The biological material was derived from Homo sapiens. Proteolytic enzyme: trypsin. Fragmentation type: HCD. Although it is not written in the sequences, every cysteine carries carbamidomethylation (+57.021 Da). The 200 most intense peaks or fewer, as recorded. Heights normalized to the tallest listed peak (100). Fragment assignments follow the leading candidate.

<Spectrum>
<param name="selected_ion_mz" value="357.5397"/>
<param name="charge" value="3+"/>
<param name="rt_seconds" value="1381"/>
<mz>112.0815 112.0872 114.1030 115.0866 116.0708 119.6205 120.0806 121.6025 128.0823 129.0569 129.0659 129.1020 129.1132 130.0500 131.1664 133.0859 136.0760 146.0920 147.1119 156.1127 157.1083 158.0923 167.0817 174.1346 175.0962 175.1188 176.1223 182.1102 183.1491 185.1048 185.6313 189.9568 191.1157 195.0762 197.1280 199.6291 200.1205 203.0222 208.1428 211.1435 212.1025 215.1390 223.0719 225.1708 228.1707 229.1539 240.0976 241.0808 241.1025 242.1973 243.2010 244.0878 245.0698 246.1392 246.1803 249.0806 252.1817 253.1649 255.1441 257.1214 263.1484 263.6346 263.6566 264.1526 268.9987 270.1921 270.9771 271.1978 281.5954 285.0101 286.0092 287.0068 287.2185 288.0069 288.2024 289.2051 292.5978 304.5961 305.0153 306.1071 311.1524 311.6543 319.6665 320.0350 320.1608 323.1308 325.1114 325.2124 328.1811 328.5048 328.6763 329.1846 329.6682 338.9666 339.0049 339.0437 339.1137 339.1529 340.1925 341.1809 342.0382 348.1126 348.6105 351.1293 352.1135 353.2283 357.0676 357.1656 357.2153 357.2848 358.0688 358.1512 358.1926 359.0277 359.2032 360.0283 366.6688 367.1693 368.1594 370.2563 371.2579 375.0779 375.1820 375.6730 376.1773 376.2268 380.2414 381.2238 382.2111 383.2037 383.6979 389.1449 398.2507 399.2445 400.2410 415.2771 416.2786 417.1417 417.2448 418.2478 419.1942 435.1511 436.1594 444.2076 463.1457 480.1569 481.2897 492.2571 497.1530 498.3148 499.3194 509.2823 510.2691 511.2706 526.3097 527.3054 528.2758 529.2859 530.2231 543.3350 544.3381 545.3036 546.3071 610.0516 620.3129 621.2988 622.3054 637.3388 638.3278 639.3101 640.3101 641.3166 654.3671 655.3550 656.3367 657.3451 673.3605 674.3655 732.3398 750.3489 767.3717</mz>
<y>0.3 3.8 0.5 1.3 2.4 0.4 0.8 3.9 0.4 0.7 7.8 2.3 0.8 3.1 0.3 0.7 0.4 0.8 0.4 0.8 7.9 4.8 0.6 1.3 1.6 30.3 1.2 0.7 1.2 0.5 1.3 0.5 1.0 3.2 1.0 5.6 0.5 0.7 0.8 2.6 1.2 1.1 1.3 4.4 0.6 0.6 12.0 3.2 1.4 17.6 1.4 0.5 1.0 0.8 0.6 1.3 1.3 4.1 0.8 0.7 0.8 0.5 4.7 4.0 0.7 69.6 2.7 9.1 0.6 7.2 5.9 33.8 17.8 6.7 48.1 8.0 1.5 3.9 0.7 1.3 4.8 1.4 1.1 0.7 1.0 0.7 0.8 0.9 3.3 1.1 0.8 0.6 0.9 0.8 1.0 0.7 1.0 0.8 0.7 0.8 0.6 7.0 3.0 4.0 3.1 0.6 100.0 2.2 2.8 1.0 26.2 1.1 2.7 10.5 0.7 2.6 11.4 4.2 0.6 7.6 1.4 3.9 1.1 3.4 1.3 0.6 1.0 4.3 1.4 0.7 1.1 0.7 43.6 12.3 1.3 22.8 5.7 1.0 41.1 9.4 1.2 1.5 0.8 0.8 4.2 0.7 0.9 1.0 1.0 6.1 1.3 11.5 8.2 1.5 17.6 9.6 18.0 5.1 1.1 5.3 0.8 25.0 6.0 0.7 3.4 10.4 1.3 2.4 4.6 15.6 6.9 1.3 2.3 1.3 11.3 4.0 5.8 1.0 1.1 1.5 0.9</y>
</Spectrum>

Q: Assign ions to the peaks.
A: 175.12 y_1 +R, 288.20 y_2 +L, 417.24 y_3 +E, 545.30 y_4 +Q, 673.36 y_5 +Q, 270.19 b_2 +RL, 398.25 b_3 +Q, 199.63 b_3^2, 526.31 b_4 +Q, 263.66 b_4^2, 654.37 b_5 +Q, 157.11 y_1-H2O, 158.09 y_1-NH3, 200.12 y_3-H2O^2, 528.28 y_4-NH3, 264.15 y_4-H2O^2, 655.36 y_5-H2O, 656.34 y_5-NH3, 328.18 y_5-H2O^2, 252.18 b_2-H2O, 253.16 b_2-NH3, 380.24 b_3-H2O, 381.22 b_3-NH3, 191.12 b_3-NH3^2, 509.28 b_4-NH3, 255.14 b_4-NH3^2, 637.34 b_5-NH3, 383.20 b_6-H2O^2, 383.70 b_6-NH3^2, 129.11 a_1, 242.20 a_2, 370.26 a_3, 498.31 a_4, 112.09 imm. R-NH3, 176.12 y_1 iso1, 243.20 a_2 iso1, 271.20 b_2 iso1, 289.21 y_2 iso1, 371.26 a_3 iso1, 418.25 y_3 iso1, 499.32 a_4 iso1, 546.31 y_4 iso1, 657.35 y_5-NH3 iso1, 674.37 y_5 iso1

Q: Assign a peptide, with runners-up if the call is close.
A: RLQQQELR
Certainty: 99%

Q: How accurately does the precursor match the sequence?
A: The calculated m/z equals 357.5404; accordingly, the error equals -1.8 ppm.

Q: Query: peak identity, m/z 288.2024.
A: The ion y_2 accounts for m/z 288.2024: the last 2 residues (LR), charge 1+.

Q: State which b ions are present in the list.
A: b2, b3, b4 and b5.